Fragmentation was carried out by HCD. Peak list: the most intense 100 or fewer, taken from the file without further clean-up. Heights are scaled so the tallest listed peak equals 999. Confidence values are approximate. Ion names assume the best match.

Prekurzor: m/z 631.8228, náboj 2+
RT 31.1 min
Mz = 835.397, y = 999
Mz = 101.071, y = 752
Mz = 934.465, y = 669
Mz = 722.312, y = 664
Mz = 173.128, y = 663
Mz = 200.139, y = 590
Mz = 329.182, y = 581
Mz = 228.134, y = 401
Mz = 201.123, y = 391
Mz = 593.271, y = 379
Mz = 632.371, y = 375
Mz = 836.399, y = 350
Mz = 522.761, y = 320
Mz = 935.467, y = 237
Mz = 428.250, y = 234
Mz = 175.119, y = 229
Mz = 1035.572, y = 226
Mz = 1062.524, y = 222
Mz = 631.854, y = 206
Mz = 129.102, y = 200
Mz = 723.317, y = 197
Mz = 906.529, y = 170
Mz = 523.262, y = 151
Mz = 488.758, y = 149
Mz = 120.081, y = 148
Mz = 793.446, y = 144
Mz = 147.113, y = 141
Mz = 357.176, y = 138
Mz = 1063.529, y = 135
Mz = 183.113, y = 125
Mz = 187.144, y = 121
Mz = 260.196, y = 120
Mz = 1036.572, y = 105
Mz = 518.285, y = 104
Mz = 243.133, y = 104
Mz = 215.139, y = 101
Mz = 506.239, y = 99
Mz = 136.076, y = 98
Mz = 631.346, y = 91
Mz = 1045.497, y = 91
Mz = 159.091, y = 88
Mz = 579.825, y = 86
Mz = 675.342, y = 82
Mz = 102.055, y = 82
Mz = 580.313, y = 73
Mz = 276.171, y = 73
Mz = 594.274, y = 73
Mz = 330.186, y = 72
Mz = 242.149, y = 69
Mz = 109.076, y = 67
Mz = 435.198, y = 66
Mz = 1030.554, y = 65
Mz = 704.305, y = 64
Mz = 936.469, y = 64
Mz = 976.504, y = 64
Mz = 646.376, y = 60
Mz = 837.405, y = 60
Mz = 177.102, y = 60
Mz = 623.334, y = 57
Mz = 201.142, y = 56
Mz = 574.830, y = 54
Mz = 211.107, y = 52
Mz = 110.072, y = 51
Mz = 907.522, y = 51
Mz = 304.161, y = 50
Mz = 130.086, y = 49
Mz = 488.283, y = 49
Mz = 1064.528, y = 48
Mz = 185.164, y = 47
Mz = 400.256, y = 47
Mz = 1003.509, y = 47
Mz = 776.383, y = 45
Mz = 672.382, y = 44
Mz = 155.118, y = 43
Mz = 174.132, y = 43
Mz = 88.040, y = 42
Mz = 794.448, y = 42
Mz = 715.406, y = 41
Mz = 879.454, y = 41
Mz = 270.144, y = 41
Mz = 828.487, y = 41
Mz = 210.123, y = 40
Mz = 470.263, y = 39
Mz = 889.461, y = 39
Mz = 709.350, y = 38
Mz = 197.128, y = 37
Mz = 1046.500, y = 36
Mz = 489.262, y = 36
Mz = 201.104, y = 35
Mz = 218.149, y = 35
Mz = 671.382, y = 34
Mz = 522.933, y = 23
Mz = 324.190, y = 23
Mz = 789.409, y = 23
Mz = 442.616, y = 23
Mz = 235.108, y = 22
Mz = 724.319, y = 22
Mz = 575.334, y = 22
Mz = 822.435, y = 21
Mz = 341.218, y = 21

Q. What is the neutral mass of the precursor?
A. The calculation (m/z − 1.00728) × 2 returns 1261.631 Da.

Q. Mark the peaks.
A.
ion	m/z
y1 +R	175.119
y2 +E	304.161
y3 +M	435.198
y4 +A	506.239
y5 +S	593.271
y6 +E	722.312
y7 +I	835.397
y8 +V	934.465
y9 +Q	1062.524
b2 +SL	201.123
b3 +Q	329.182
b4 +V	428.250
y6-H2O	704.305
y9-NH3	1045.497
y9-H2O++	522.761
b2-H2O	183.113
a2	173.128
a4	400.256
int QV-CO	200.139
int IE-CO	215.139
int QV	228.134
int LQ	242.149
int IE	243.133
int LQV	341.218
int QVIE	470.263
imm. Q	101.071
imm. E	102.055
a2 13C	174.132
int QV-CO 13C	201.142
b3 13C	330.186
y9-H2O++ 13C	523.262
y5 13C	594.274
y6 13C	723.317
y6 13C2	724.319
y7 13C	836.399
y7 13C2	837.405
y8 13C	935.467
y8 13C2	936.469
y9-NH3 13C	1046.500
y9 13C	1063.529
y9 13C2	1064.528

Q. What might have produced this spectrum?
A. SLQVIESAMER (0.99)

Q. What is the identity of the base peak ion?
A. m/z 835.397 is due to y7, that is, the last 7 residues (IESAMER), charge 1+.

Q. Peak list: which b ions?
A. b2, b3 and b4.

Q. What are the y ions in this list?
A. y1, y2, y3, y4, y5, y6, y7, y8 and y9.

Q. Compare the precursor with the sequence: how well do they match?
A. Computed m/z 631.8241, giving -2.0 ppm error.